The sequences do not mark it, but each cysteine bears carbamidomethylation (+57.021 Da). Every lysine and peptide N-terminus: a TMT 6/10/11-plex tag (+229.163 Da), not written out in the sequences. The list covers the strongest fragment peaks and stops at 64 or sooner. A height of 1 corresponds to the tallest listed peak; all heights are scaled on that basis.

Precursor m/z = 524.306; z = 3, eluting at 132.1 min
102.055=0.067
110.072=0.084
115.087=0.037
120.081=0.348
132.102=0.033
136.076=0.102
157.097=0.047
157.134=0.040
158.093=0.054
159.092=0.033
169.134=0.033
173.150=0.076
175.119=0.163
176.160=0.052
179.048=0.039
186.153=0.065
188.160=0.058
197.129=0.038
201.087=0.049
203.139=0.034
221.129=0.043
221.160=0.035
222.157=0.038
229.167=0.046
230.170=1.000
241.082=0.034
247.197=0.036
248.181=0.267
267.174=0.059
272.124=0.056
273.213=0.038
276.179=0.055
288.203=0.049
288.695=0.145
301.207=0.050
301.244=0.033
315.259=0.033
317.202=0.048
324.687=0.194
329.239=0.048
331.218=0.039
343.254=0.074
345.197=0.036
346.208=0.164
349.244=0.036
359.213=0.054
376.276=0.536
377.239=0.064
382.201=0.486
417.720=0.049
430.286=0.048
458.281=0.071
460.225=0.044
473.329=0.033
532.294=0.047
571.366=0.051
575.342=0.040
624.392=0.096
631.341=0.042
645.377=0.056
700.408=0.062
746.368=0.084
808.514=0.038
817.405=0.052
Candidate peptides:
* FRDDALTFK	99%
Elemental formula: C67[13C]8H117N15[15N]2O19 | Calculated monoisotopic mass: 1569.8921 Da | Intensity explained: 51% | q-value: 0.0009 | Source protein: ABC transporter domain-containing protein (EMIHUDRAFT_121228, R1CWC4) | Position in protein: 249-257 | Protein's organism: Emiliania huxleyi | Measured neutral mass: 1569.896 Da | Residues the ladder does not order: T7-F8
Labelled peaks:
102.055=0.067 n/a
110.072=0.084 n/a
115.087=0.037 n/a
120.081=0.348 imm F
132.102=0.033 n/a
136.076=0.102 n/a
157.097=0.047 n/a
157.134=0.040 n/a
158.093=0.054 n/a
159.092=0.033 n/a
169.134=0.033 n/a
173.150=0.076 n/a
175.119=0.163 n/a
176.160=0.052 n/a
179.048=0.039 n/a
186.153=0.065 n/a
188.160=0.058 n/a
197.129=0.038 n/a
201.087=0.049 n/a
203.139=0.034 n/a
221.129=0.043 n/a
221.160=0.035 n/a
222.157=0.038 n/a
229.167=0.046 n/a
230.170=1.000 tag ion
241.082=0.034 n/a
247.197=0.036 n/a
248.181=0.267 n/a
267.174=0.059 b2^2
272.124=0.056 n/a
273.213=0.038 n/a
276.179=0.055 n/a
288.203=0.049 n/a
288.695=0.145 n/a
301.207=0.050 n/a
301.244=0.033 n/a
315.259=0.033 n/a
317.202=0.048 n/a
324.687=0.194 b3^2
329.239=0.048 n/a
331.218=0.039 n/a
343.254=0.074 n/a
345.197=0.036 n/a
346.208=0.164 n/a
349.244=0.036 a1
359.213=0.054 n/a
376.276=0.536 y1
377.239=0.064 b1
382.201=0.486 b4^2
417.720=0.049 b5^2
430.286=0.048 n/a
458.281=0.071 n/a
460.225=0.044 n/a
473.329=0.033 n/a
532.294=0.047 n/a
571.366=0.051 n/a
575.342=0.040 n/a
624.392=0.096 y3
631.341=0.042 b3-17
645.377=0.056 n/a
700.408=0.062 n/a
746.368=0.084 b4-17
808.514=0.038 y5
817.405=0.052 b5-17

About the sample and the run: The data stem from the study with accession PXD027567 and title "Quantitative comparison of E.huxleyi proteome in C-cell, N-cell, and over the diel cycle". Sampled organism(s): Emiliania huxleyi. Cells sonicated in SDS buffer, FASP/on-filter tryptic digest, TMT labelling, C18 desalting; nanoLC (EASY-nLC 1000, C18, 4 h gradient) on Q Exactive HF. Proteins were cut into peptides with trypsin. Measured on Q Exactive HF (HCD).